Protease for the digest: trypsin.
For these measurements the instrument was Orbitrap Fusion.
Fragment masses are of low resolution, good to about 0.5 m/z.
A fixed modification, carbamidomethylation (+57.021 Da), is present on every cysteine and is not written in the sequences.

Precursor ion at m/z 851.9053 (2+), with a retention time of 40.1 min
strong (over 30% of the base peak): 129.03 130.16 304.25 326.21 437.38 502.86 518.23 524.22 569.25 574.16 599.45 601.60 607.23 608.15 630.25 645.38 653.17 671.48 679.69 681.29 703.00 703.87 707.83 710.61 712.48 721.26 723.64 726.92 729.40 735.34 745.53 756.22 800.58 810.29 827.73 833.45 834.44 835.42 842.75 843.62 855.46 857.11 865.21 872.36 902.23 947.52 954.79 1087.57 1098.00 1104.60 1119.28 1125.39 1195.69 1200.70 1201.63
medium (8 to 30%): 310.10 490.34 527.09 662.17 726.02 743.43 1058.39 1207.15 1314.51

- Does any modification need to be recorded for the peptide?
  No, nothing to report.

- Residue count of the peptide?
  14 amino acid residues.

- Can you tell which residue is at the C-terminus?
  Lysine, i.e. K.

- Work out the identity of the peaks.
  599.45 y5, 726.02 y12-H2O++, 842.75 p-H2O++, 1087.57 y9, 1104.60 b9, 1200.70 y10, 1314.51 b11

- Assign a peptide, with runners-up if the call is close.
  AYHMIDEDEPLLEK
P(correct): 98%

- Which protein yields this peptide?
  Nucleosome assembly protein 1;3 (NAP1;3, Q94K07), residues 189 to 202 (shared; other genes: 2).

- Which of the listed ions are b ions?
  b9 and b11.